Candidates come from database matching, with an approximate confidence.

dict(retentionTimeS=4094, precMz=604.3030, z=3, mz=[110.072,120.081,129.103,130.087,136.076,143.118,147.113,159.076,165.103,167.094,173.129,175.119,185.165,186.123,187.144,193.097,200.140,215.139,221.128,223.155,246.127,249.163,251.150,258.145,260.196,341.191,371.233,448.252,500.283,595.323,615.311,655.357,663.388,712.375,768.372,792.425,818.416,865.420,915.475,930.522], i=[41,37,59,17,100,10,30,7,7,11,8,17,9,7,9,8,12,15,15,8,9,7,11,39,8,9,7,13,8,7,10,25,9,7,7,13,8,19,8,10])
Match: HLLGYAYQPYTYH(cam)K 0.90
Modifications: carbamidomethylation on H13
Molecular formula: C87H119N21O22
Matched intensity: 51%
Bond coverage: 7 of 13
Order not fixed by the main ion series: H1-L2, L3-A6, Y10-Y12
Peak assignments:
110.072,Imm-H
129.103,y1-H2O
130.087,y1-NH3
136.076,Imm-Y
147.113,y1
223.155,a2
251.150,b2
341.191,y2
655.357,b6
768.372,y5
818.416,b7
865.420,y6

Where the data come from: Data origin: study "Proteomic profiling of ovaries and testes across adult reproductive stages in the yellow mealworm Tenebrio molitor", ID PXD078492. Organism(s): Tenebrio molitor. Conditions of this sample: material: ovary; time: 1 days post-eclosion. Proteolysis was carried out with trypsin. The peptide ions were fragmented by HCD; the mass spectrometer was Q Exactive HF.